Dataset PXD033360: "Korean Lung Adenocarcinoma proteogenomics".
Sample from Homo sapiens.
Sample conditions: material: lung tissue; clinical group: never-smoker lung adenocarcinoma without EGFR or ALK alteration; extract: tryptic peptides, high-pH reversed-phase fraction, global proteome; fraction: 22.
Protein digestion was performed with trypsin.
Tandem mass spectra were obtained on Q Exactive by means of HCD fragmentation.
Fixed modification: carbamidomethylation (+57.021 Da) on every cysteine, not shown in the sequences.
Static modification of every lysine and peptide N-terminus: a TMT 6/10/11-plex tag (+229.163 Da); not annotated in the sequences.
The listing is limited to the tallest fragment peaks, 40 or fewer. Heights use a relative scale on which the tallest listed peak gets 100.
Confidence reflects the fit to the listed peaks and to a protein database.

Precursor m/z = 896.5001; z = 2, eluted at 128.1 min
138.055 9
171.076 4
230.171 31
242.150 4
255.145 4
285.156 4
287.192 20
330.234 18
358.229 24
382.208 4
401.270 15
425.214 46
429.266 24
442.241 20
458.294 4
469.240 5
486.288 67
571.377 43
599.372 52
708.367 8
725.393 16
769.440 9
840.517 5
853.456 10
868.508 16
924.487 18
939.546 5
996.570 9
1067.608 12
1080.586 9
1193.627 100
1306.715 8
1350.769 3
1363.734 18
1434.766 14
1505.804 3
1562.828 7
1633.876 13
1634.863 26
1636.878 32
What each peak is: y4 442.241, y7 725.393, y9 853.456, y10 924.487, y12 1080.586, y13 1193.627, y14 1306.715, y15 1363.734, y16 1434.766, y17 1505.804, b1 287.192, b2 358.229, b3 429.266, b4 486.288, b5 599.372, b7 769.440, b8 868.508, b9 939.546, b10 996.570, b11 1067.608, b14 1350.769, y2-NH3 255.145, y4-NH3 425.214, y7-NH3 708.367, a2 330.234, a3 401.270, a4 458.294, a5 571.377, a8 840.517, int. P[Oxidation]G 171.076, int. AGL 242.150, int. GVAG 285.156, int. P[Oxidation]GVAGA 469.240, intact tag 230.171
Sequences that fit: {"GAAGLP[Oxidation]GVAGAP[Oxidation]GLP[Oxidation]GPR": "75%"}
Precursor neutral mass: 1790.986 Da